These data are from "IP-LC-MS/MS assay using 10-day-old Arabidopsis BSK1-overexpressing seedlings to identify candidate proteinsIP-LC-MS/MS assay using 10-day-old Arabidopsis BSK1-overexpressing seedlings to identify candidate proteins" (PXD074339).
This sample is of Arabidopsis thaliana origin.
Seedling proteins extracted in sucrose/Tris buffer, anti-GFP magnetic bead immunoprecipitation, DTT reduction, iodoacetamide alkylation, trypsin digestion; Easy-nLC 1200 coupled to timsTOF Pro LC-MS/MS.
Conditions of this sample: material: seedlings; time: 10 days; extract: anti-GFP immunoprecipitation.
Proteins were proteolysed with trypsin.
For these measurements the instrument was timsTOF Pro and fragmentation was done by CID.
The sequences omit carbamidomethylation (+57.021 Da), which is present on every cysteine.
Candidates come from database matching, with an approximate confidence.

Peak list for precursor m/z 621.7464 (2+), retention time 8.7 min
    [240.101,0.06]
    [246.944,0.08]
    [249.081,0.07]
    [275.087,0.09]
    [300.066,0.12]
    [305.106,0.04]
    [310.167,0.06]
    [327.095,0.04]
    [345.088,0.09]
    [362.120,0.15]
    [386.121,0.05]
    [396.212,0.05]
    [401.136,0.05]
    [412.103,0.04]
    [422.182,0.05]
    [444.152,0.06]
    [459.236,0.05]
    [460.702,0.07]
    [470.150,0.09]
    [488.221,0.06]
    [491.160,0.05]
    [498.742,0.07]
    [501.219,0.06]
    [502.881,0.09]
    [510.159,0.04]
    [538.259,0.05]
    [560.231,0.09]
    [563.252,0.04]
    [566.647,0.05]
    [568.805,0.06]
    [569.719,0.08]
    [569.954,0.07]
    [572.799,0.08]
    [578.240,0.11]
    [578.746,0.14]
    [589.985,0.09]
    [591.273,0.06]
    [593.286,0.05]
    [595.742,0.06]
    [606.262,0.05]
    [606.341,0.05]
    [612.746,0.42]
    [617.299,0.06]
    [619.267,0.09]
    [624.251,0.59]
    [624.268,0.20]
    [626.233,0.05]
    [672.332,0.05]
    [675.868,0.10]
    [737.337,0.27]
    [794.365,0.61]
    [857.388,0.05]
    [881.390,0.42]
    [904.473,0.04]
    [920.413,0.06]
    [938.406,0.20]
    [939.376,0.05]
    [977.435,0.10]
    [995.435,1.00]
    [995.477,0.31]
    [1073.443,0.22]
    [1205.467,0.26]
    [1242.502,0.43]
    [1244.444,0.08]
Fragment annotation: 422.18 is y3 +CSR, 624.25 is y5 +SD, 737.34 is y6 +L, 794.37 is y7 +G, 881.39 is y8 +S, 938.41 is y9 +G, 995.44 is y10 +G, 578.24 is y11^2 +C, 362.12 is b4, 619.27 is b7 +SGL, 920.41 is y9-H2O, 460.70 is y9-H2O^2, 977.44 is y10-H2O, 569.72 is y11-NH3^2, 612.75 is precursor-H2O^2, 1242.50 is precursor, 275.09 is internal CGG, 578.75 is y11^2 13C
Matches:
- SCGGSGLSDCSR (confidence 99%)
Formula: C44H75N17O21S2; Calculated mass: 1241.4765 Da; Share of listed intensity explained: 58%